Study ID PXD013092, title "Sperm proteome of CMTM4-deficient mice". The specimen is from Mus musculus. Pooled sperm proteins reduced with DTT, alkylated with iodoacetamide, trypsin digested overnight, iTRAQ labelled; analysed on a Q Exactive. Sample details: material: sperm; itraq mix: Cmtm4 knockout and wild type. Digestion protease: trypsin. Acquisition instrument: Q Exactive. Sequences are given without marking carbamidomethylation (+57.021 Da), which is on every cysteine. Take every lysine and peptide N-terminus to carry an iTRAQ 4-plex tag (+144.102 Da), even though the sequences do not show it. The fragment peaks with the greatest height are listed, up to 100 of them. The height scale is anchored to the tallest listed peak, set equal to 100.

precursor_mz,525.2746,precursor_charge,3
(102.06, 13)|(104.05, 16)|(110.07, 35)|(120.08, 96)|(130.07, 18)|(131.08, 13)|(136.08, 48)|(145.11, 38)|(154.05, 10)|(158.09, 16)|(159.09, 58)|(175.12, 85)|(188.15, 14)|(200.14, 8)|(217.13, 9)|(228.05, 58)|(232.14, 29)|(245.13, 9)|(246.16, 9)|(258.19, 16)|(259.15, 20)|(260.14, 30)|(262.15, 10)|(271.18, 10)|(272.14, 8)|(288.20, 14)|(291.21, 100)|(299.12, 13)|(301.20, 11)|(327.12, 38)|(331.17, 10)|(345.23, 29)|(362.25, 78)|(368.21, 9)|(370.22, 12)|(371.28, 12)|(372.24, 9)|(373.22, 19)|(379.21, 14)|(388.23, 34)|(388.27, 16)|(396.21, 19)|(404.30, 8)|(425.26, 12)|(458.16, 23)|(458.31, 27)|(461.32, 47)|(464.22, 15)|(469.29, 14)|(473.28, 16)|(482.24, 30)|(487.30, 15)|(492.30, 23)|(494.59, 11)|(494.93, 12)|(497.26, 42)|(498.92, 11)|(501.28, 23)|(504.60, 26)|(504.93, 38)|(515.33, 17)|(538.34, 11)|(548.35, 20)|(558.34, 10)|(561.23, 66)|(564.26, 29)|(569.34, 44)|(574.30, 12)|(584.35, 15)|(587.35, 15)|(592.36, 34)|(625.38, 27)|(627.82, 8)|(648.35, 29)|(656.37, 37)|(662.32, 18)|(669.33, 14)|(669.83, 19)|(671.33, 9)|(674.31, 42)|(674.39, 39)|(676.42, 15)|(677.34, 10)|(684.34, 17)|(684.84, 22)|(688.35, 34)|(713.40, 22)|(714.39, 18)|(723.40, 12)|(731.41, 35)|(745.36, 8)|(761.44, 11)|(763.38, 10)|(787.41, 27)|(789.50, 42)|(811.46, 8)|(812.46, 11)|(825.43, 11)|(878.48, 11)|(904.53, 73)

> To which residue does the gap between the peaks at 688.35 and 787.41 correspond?
The difference is 99.06, which corresponds to valine (V), residue mass 99.07.

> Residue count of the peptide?
A total of 12 residues.

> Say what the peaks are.
175.12 -> y1; 388.23 -> y3; 574.30 -> y4; 688.35 -> y5; 787.41 -> y6; 331.17 -> b2; 561.23 -> b4; 674.31 -> b5; 158.09 -> y1-NH3; 272.14 -> y2-NH3; 370.22 -> y3-H2O; 671.33 -> y5-NH3; 188.15 -> a1; 159.09 -> imm. W; 145.11 -> cleaved tag

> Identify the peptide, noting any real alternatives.
1. AN(+0.98)DDIIVNWVNR - 95%

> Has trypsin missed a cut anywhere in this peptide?
Count: 0.